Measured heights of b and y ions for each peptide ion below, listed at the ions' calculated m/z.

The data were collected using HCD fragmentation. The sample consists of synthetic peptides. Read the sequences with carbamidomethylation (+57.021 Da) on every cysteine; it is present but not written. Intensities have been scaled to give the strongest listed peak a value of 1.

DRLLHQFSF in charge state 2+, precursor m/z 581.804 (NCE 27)
    MZ=166.086|INT=0.85 [y1]
    MZ=253.118|INT=0.35 [y2]
    MZ=318.185|INT=0.06 [b5 2+]
    MZ=382.214|INT=1.00 [b6 2+]
    MZ=455.748|INT=0.57 [b7 2+]
    MZ=498.303|INT=0.16 [b4]
    MZ=499.264|INT=0.53 [b8 2+]
    MZ=524.290|INT=0.07 [y8 2+]
    MZ=528.245|INT=0.08 [y4]
    MZ=635.362|INT=0.42 [b5]
    MZ=763.421|INT=0.28 [b6]
    MZ=910.489|INT=0.15 [b7]

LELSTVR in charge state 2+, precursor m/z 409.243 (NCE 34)
    MZ=175.119|INT=0.82 [y1]
    MZ=243.134|INT=0.47 [b2]
    MZ=274.187|INT=0.07 [y2]
    MZ=375.235|INT=0.09 [y3]
    MZ=462.267|INT=0.53 [y4]
    MZ=575.351|INT=1.00 [y5]
    MZ=704.394|INT=0.45 [y6]

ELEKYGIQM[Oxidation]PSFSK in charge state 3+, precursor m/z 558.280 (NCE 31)
    MZ=147.113|INT=0.21 [y1]
    MZ=234.145|INT=0.14 [y2]
    MZ=243.134|INT=0.04 [b2]
    MZ=283.153|INT=0.15 [y5 2+]
    MZ=356.670|INT=0.02 [y6 2+]
    MZ=381.213|INT=0.14 [y3]
    MZ=420.700|INT=0.03 [y7 2+]
    MZ=468.245|INT=0.14 [y4]
    MZ=565.298|INT=1.00 [y5]
    MZ=651.332|INT=0.09 [y11 2+]
    MZ=712.333|INT=0.22 [y6]
    MZ=715.853|INT=0.12 [y12 2+]
    MZ=720.347|INT=0.06 [b12 2+]
    MZ=720.356|INT=0.06 [b6]
    MZ=772.395|INT=0.03 [y13 2+]
    MZ=833.440|INT=0.03 [b7]
    MZ=840.392|INT=0.04 [y7]
    MZ=1010.498|INT=0.03 [y9]

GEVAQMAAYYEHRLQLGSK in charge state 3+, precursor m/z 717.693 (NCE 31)
    MZ=147.113|INT=0.07 [y1]
    MZ=187.071|INT=0.83 [b2]
    MZ=234.145|INT=0.06 [y2]
    MZ=286.140|INT=0.64 [b3]
    MZ=291.166|INT=0.14 [y3]
    MZ=357.177|INT=0.21 [b4]
    MZ=404.250|INT=0.13 [y4]
    MZ=469.780|INT=0.04 [y8 2+]
    MZ=485.235|INT=0.05 [b5]
    MZ=532.309|INT=0.04 [y5]
    MZ=534.301|INT=0.02 [y9 2+]
    MZ=615.833|INT=0.12 [y10 2+]
    MZ=645.393|INT=0.06 [y6]
    MZ=687.313|INT=0.02 [b7]
    MZ=697.365|INT=0.26 [y11 2+]
    MZ=732.883|INT=0.43 [y12 2+]
    MZ=768.402|INT=0.75 [y13 2+]
    MZ=801.494|INT=0.10 [y7]
    MZ=833.922|INT=1.00 [y14 2+]
    MZ=897.951|INT=0.44 [y15 2+]
    MZ=933.470|INT=0.85 [y16 2+]
    MZ=938.553|INT=0.18 [y8]
    MZ=983.004|INT=0.20 [y17 2+]
    MZ=1067.596|INT=0.10 [y9]
    MZ=1230.659|INT=0.13 [y10]
    MZ=1393.722|INT=0.07 [y11]
    MZ=1464.759|INT=0.05 [y12]

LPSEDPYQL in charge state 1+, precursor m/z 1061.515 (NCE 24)
    MZ=211.144|INT=0.03 [b2]
    MZ=260.160|INT=0.08 [y2]
    MZ=423.224|INT=0.04 [y3]
    MZ=427.219|INT=0.04 [b4]
    MZ=520.277|INT=1.00 [y4]
    MZ=542.246|INT=0.74 [b5]
    MZ=635.304|INT=0.21 [y5]
    MZ=639.298|INT=0.05 [b6]
    MZ=764.346|INT=0.05 [y6]
    MZ=802.362|INT=0.41 [b7]
    MZ=851.378|INT=0.11 [y7]
    MZ=930.420|INT=0.97 [b8]
    MZ=948.431|INT=0.35 [y8]

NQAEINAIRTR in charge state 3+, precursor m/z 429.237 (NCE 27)
    MZ=175.119|INT=0.02 [y1]
    MZ=216.638|INT=0.01 [y3 2+]
    MZ=243.109|INT=0.09 [b2]
    MZ=273.180|INT=0.01 [y4 2+]
    MZ=276.167|INT=0.01 [y2]
    MZ=308.698|INT=0.02 [y5 2+]
    MZ=314.146|INT=0.02 [b3]
    MZ=365.720|INT=0.17 [y6 2+]
    MZ=422.262|INT=0.30 [y7 2+]
    MZ=432.268|INT=0.01 [y3]
    MZ=443.188|INT=0.01 [b4]
    MZ=486.783|INT=0.51 [y8 2+]
    MZ=505.773|INT=0.01 [b9 2+]
    MZ=522.301|INT=1.00 [y9 2+]
    MZ=545.352|INT=0.01 [y4]
    MZ=586.331|INT=0.06 [y10 2+]
    MZ=616.389|INT=0.01 [y5]
    MZ=730.432|INT=0.01 [y6]
    MZ=843.516|INT=0.01 [y7]

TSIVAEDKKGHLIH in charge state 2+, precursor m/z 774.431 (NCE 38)
    MZ=156.077|INT=1.00 [y1]
    MZ=189.087|INT=0.30 [b2]
    MZ=269.161|INT=0.23 [y2]
    MZ=302.171|INT=0.26 [b3]
    MZ=382.245|INT=0.05 [y3]
    MZ=401.239|INT=0.08 [b4]
    MZ=519.304|INT=0.05 [y4]
    MZ=574.315|INT=0.05 [y10 2+]
    MZ=576.325|INT=0.12 [y5]
    MZ=623.849|INT=0.04 [y11 2+]
    MZ=640.354|INT=0.02 [b12 2+]
    MZ=680.391|INT=0.02 [y12 2+]
    MZ=704.420|INT=0.08 [y6]
    MZ=832.515|INT=0.10 [y7]
    MZ=947.542|INT=0.08 [y8]
    MZ=1029.557|INT=0.02 [b10]
    MZ=1076.585|INT=0.08 [y9]
    MZ=1147.622|INT=0.17 [y10]
    MZ=1166.616|INT=0.02 [b11]
    MZ=1246.690|INT=0.07 [y11]
    MZ=1279.700|INT=0.03 [b12]
    MZ=1359.774|INT=0.02 [y12]
    MZ=1392.785|INT=0.04 [b13]

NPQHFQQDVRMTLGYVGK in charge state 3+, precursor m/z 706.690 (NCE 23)
    MZ=147.113|INT=0.15 [y1]
    MZ=204.134|INT=0.16 [y2]
    MZ=340.162|INT=0.06 [b3]
    MZ=477.220|INT=0.04 [b4]
    MZ=562.318|INT=1.00 [y10 2+]
    MZ=747.890|INT=0.06 [y13 2+]
    MZ=798.391|INT=0.07 [b13 2+]
    MZ=821.424|INT=0.20 [y14 2+]
    MZ=826.902|INT=0.05 [b14 2+]
    MZ=889.954|INT=0.33 [y15 2+]
    MZ=908.433|INT=0.16 [b15 2+]
    MZ=957.968|INT=0.13 [b16 2+]
    MZ=995.433|INT=0.30 [b8]

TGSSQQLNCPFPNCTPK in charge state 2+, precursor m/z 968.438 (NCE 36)
    MZ=147.113|INT=0.06 [y1]
    MZ=159.076|INT=0.09 [b2]
    MZ=244.166|INT=0.30 [y2]
    MZ=246.108|INT=0.08 [b3]
    MZ=333.140|INT=0.03 [b4]
    MZ=345.213|INT=0.09 [y3]
    MZ=461.199|INT=0.08 [b5]
    MZ=505.244|INT=0.10 [y4]
    MZ=589.258|INT=0.09 [b6]
    MZ=619.287|INT=0.07 [y5]
    MZ=702.342|INT=0.05 [b7]
    MZ=716.340|INT=1.00 [y6]
    MZ=816.385|INT=0.03 [b8]
    MZ=863.408|INT=0.09 [y7]
    MZ=960.461|INT=0.47 [y8]
    MZ=976.415|INT=0.02 [b9]
    MZ=1120.491|INT=0.15 [y9]
    MZ=1234.534|INT=0.15 [y10]
    MZ=1347.618|INT=0.07 [y11]
    MZ=1475.677|INT=0.02 [y12]

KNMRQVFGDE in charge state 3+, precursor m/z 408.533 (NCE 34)
    MZ=148.060|INT=1.00 [y1]
    MZ=243.145|INT=0.14 [b2]
    MZ=263.087|INT=0.08 [y2]
    MZ=265.647|INT=0.02 [b4 2+]
    MZ=329.676|INT=0.14 [b5 2+]
    MZ=374.186|INT=0.01 [b3]
    MZ=379.211|INT=0.29 [b6 2+]
    MZ=452.745|INT=0.13 [b7 2+]
    MZ=481.255|INT=0.10 [b8 2+]
    MZ=538.769|INT=0.29 [b9 2+]
    MZ=658.345|INT=0.06 [b5]
    MZ=757.414|INT=0.07 [b6]

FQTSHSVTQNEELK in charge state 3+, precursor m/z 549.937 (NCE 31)
    MZ=147.113|INT=0.30 [y1]
    MZ=260.197|INT=0.43 [y2]
    MZ=276.134|INT=0.45 [b2]
    MZ=301.140|INT=0.07 [b5 2+]
    MZ=344.656|INT=0.10 [b6 2+]
    MZ=377.182|INT=0.03 [b3]
    MZ=380.695|INT=0.05 [y6 2+]
    MZ=389.239|INT=0.12 [y3]
    MZ=394.190|INT=0.03 [b7 2+]
    MZ=431.219|INT=0.08 [y7 2+]
    MZ=444.714|INT=0.01 [b8 2+]
    MZ=518.282|INT=0.10 [y4]
    MZ=565.765|INT=0.02 [b10 2+]
    MZ=592.799|INT=0.53 [y10 2+]
    MZ=601.273|INT=0.04 [b5]
    MZ=630.286|INT=0.04 [b11 2+]
    MZ=632.325|INT=0.38 [y5]
    MZ=636.315|INT=0.18 [y11 2+]
    MZ=686.839|INT=1.00 [y12 2+]
    MZ=688.305|INT=0.08 [b6]
    MZ=750.868|INT=0.18 [y13 2+]
    MZ=760.384|INT=0.22 [y6]
    MZ=787.373|INT=0.08 [b7]
    MZ=861.431|INT=0.77 [y7]
    MZ=888.421|INT=0.01 [b8]
    MZ=960.500|INT=0.26 [y8]
    MZ=1016.480|INT=0.03 [b9]
    MZ=1047.532|INT=0.54 [y9]
    MZ=1184.591|INT=0.04 [y10]
    MZ=1259.565|INT=0.02 [b11]
    MZ=1271.623|INT=0.02 [y11]

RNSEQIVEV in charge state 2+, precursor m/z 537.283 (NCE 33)
    MZ=118.086|INT=0.14 [y1]
    MZ=244.117|INT=0.02 [b4 2+]
    MZ=247.129|INT=0.09 [y2]
    MZ=308.146|INT=0.17 [b5 2+]
    MZ=346.197|INT=0.02 [y3]
    MZ=358.183|INT=0.02 [b3]
    MZ=364.688|INT=0.04 [b6 2+]
    MZ=487.226|INT=0.15 [b4]
    MZ=615.284|INT=0.79 [b5]
    MZ=728.369|INT=1.00 [b6]
    MZ=827.437|INT=0.57 [b7]
    MZ=956.480|INT=0.26 [b8]

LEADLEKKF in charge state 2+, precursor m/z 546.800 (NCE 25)
    MZ=166.086|INT=0.13 [y1]
    MZ=243.134|INT=0.88 [b2]
    MZ=294.181|INT=0.13 [y2]
    MZ=314.171|INT=0.11 [b3]
    MZ=332.705|INT=0.01 [y5 2+]
    MZ=390.219|INT=0.02 [y6 2+]
    MZ=422.276|INT=0.21 [y3]
    MZ=425.737|INT=0.32 [y7 2+]
    MZ=429.198|INT=0.21 [b4]
    MZ=464.261|INT=0.13 [b8 2+]
    MZ=490.258|INT=0.24 [y8 2+]
    MZ=542.282|INT=0.04 [b5]
    MZ=551.319|INT=0.10 [y4]
    MZ=664.403|INT=0.15 [y5]
    MZ=671.325|INT=0.09 [b6]
    MZ=779.430|INT=0.20 [y6]
    MZ=799.420|INT=0.04 [b7]
    MZ=850.467|INT=1.00 [y7]
    MZ=927.515|INT=0.08 [b8]
    MZ=979.509|INT=0.20 [y8]